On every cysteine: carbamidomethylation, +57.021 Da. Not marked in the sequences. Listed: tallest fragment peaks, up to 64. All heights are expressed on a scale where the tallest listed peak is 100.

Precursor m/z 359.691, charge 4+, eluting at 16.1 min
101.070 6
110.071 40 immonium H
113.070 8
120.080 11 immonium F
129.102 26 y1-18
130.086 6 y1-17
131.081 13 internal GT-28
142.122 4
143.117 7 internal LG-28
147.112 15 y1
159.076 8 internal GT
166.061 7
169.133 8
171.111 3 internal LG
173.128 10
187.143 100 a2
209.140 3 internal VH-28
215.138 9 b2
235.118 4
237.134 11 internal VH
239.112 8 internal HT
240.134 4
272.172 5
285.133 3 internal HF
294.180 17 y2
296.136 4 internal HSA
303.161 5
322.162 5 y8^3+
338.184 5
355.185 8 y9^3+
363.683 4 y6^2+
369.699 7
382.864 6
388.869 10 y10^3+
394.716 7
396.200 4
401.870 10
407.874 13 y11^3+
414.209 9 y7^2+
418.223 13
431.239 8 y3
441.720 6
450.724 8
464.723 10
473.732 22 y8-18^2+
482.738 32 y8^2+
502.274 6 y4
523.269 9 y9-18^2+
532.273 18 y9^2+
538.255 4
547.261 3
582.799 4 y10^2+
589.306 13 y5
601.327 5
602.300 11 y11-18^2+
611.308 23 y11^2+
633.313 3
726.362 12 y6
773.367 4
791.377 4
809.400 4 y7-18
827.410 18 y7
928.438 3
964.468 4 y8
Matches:
1) TLGTVHTHSAHFK (prob. 0.99)
Modified residues: none
Molecular formula: C64H98N20O18
Calculated mass: 1434.7368 Da
Source protein: Amine oxidase [copper-containing] 3 (AOC3, Q16853)
Position in protein: 515-527
Order not shown by the fragments: T1-L2

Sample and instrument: Source organism: Homo sapiens. Fragmentation technique: HCD.